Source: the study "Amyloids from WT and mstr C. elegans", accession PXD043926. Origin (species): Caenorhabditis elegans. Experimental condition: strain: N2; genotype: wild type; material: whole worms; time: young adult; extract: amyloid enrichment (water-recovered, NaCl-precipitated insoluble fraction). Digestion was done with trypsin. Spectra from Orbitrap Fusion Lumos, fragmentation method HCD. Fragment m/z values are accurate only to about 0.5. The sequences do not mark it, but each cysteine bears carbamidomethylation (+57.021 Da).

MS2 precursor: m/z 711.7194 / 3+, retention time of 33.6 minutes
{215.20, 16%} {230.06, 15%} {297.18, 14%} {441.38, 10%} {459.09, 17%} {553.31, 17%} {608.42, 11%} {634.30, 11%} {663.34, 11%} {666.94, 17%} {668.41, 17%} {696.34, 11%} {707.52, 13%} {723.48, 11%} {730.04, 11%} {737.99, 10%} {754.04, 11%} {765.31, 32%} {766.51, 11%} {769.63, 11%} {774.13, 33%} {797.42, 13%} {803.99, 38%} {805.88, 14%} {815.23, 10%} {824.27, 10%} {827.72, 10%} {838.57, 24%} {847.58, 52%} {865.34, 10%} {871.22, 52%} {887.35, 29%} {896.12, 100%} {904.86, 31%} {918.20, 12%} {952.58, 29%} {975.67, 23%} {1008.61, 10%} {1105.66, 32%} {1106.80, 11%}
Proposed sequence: GATIDETIVQPFKTSADVLK [very likely]
Mods: none; Precursor mass error: -0.1 ppm; Backbone bonds with an ion: 8 of 19; Source protein: Probable pyruvate dehydrogenase E1 component subunit alpha, mitochondrial (pdha-1, P52899); Residues: 373-392
Fragment annotation:
230.06 b3+
553.31 y10++
608.42 y11-H2O++
666.94 y12++
723.48 y13++
774.13 y14++
838.57 y15++
896.12 y16++
952.58 y17++
1008.61 y9+
1105.66 y10+
1106.80 y10+ 13C